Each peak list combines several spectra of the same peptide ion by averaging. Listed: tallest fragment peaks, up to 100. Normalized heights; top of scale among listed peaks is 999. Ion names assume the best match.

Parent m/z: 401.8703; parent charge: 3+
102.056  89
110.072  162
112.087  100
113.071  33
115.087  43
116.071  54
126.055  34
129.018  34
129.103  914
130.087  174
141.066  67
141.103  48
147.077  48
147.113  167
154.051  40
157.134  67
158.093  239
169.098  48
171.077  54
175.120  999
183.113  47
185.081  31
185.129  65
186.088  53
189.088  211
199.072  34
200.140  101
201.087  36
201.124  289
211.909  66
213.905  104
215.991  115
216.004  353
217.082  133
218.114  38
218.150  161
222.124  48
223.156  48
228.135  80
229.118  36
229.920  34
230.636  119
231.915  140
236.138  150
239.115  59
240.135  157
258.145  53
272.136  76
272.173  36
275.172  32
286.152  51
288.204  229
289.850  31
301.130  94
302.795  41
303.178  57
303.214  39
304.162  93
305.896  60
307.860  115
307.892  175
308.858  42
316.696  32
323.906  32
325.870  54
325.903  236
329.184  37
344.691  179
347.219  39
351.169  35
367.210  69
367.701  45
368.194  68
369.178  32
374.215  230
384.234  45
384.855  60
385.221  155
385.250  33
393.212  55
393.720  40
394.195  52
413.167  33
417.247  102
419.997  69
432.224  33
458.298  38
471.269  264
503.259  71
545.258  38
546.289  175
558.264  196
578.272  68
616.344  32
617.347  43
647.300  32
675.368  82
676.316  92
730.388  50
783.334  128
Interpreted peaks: y1 +R = 175.120, y2 +Q = 303.178, y3 +A = 374.215, y4 +P = 471.269, y4++ = 236.138, y7 +AST = 730.388, b2 +SE = 217.082, b5 +EKA = 545.258, y1-NH3 = 158.093, y2-NH3 = 286.152, b2-H2O = 199.072, a2 = 189.088, internal EKA = 329.184, imm E = 102.056, imm R-NH3 = 112.087
Proposed sequence: SEEKASTPAQR
Estimated confidence: 0.99
Next best: n/a
Mods: none; Molecular formula: C48H82N16O20; Calculated mass: 1202.5891 Da; Bond coverage: 7 of 10; From protein: Dihydrolipoyllysine-residue succinyltransferase component of 2-oxoglutarate dehydrogenase complex (sucB, P0AFG6); Residues: 91-101

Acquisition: The sample analysed here came from Escherichia coli. How were the ions fragmented? By HCD.